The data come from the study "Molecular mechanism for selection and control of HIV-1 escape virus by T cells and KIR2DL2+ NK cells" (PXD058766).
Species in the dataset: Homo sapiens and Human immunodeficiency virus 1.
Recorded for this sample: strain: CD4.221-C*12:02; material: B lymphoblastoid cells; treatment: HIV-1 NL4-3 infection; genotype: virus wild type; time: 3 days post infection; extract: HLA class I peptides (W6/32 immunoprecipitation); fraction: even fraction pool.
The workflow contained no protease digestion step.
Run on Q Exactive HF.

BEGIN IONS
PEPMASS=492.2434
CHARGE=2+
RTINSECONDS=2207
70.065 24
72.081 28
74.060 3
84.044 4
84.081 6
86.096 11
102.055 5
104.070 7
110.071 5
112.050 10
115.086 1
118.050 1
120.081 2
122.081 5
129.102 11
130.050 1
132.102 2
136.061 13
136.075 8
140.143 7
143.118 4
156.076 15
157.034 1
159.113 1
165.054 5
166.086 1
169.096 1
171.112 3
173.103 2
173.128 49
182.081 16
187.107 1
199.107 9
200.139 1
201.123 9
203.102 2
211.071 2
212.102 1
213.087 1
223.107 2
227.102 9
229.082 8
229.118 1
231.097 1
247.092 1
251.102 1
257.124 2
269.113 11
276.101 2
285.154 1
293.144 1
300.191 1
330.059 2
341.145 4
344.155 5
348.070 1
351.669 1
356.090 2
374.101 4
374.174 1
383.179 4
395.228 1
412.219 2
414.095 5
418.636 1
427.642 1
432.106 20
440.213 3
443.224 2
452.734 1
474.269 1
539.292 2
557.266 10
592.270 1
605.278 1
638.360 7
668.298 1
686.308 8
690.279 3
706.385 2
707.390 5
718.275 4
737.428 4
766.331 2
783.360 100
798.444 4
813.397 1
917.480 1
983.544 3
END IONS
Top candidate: SIPENVSTH
How sure: 99%
Close rivals: n/a
Modified residues: none
Formula: C41H66N12O16
Calculated monoisotopic mass: 982.4720 Da
Bond coverage: 7 of 8
Taxon: Homo sapiens
Precursor neutral mass: 982.472 Da
Order not fixed by the main ion series: S1-I2
Fragment matches: y1 = 156.076, y2 = 257.124, y3 = 344.155, y4 = 443.224, y5 = 557.266, y6 = 686.308, y7 = 783.360, b2 = 201.123, y6-H2O = 668.298, y7-NH3 = 766.331, y7-H2O++ = 383.179, y8-NH3++ = 440.213, a2 = 173.128, int(VS-CO) = 159.113, int(VS-H2O) = 169.096, int(VS) = 187.107, int(PE-CO) = 199.107, int(PE) = 227.102, int(PEN) = 341.145, imm. P = 70.065, imm. V = 72.081, imm. T = 74.060, imm. E-H2O = 84.044, imm. L/I = 86.096, imm. E = 102.055, imm. H = 110.071